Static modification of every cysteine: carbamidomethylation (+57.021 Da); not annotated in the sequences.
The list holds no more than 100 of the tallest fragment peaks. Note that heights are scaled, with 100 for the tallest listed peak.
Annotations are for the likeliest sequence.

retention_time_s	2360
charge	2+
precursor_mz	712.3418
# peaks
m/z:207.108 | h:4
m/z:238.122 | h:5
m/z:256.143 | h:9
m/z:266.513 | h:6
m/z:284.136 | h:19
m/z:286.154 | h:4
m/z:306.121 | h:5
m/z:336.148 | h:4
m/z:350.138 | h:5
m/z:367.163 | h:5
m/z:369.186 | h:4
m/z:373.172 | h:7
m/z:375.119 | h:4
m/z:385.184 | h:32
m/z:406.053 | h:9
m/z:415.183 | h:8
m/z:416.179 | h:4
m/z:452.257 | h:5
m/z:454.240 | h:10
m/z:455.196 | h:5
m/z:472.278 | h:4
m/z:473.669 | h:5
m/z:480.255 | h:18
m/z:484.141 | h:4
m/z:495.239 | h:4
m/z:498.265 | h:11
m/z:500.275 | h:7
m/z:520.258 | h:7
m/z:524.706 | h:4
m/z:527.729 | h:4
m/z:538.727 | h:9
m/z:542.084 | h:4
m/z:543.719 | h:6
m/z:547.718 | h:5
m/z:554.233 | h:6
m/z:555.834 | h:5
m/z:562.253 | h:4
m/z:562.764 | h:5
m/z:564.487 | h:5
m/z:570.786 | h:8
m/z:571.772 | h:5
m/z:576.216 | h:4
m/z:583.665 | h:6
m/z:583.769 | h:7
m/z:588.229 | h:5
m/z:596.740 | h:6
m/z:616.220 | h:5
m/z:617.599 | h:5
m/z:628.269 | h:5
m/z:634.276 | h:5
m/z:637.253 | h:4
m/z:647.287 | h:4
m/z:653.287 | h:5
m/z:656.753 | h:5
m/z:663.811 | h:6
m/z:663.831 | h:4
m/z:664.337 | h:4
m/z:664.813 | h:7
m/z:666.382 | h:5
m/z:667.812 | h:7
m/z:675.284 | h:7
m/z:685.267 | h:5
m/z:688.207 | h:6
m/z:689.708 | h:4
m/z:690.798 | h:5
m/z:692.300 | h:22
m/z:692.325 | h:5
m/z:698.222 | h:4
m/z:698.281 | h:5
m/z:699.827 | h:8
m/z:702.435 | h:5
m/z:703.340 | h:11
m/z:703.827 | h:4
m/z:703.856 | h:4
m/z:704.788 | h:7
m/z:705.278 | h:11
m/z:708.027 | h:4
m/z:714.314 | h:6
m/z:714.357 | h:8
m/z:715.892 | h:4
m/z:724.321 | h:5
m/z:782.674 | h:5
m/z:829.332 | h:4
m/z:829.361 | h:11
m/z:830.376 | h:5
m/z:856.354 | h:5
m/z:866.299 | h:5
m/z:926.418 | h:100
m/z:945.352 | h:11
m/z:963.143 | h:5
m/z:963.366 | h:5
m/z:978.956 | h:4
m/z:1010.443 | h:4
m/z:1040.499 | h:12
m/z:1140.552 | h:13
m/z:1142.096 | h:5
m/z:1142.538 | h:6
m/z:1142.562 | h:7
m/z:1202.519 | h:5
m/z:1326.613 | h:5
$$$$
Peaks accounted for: 692.325 -> y5, 829.361 -> y6, 415.183 -> y6++, 926.418 -> y7, 520.258 -> y8++, 1140.552 -> y9, 570.786 -> y9++, 1326.613 -> y10, 663.831 -> y10++, 284.136 -> b2, 385.184 -> b3, 498.265 -> b4, 675.284 -> y5-NH3, 455.196 -> y7-NH3++, 480.255 -> b4-H2O, 714.357 -> b6-H2O, 256.143 -> a2, 703.340 -> p-H2O++, 703.827 -> p-NH3++, 664.337 -> y10++ iso1
Peptide: PWTLPHCQQTR
ID confidence: 0.99
Modified residues: only the fixed ones | Molecular formula: C62H94N20O17S | Calculated mass: 1422.6827 Da | Precursor error: -9.6 ppm | Bonds covered: 6 of 10 | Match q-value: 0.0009 | Measured neutral mass: 1422.669 Da | Specificity: one end was not made by the enzyme | Order taken from the database: C7-R11

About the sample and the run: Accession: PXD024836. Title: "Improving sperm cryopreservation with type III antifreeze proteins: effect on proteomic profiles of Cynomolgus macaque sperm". Sample conditions: organism: Macaca fascicularis; material: sperm. Cleavage enzyme: trypsin. Which instrument? timsTOF Pro.